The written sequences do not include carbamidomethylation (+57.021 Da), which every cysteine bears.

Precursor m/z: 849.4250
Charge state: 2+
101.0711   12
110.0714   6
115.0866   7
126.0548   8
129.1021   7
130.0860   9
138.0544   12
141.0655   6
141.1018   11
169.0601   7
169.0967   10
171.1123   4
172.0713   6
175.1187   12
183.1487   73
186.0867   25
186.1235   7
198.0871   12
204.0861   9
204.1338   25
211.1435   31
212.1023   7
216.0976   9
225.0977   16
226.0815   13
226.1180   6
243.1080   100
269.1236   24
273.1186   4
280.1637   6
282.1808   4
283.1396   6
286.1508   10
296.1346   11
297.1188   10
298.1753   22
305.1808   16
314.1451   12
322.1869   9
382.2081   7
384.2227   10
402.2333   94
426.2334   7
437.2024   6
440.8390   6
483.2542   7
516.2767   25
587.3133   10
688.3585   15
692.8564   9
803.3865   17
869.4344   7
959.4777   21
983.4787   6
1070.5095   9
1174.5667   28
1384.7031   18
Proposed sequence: no confident match
Precursor neutral mass: 1696.835 Da

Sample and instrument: In terms of species, the sample is from Rattus norvegicus. Sample details: method: nanoLC-MS/MS, data-dependent acquisition, label-free. Proteolysis was carried out with trypsin.